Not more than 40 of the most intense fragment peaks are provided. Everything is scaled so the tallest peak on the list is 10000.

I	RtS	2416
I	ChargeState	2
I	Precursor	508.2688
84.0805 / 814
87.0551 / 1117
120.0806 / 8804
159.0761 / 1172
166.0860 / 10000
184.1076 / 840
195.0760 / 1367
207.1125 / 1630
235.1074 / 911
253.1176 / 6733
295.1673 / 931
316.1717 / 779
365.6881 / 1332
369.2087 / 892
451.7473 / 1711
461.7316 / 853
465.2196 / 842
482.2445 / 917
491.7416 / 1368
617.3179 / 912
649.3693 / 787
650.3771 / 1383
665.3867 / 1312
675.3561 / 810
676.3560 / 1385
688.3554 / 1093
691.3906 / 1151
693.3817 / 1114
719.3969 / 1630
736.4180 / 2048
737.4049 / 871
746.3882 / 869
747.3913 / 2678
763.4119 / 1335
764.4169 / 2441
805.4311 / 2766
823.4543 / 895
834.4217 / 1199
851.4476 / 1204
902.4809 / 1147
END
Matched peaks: [(87.06, "a1"), (120.08, "imm F"), (159.08, "internal AS"), (166.09, "y1"), (184.11, "a2"), (195.08, "b2-NH3"), (235.11, "y2-H2O"), (253.12, "y2"), (465.22, "b4-NH3"), (482.24, "b4"), (675.36, "b6-NH3"), (746.39, "b7-NH3"), (763.41, "b7")]
Best match: NPNRPIASF, probability 0.65

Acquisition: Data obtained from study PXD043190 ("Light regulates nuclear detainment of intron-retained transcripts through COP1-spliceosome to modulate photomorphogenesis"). The sample was sourced from Arabidopsis thaliana. Conditions of this sample: genotype: DCS2 overexpression (YFP tag); treatment: immunoprecipitation bait DCS2 (YFP tag). Protease used: trypsin. MS instrument: Orbitrap Fusion | fragmentation: HCD.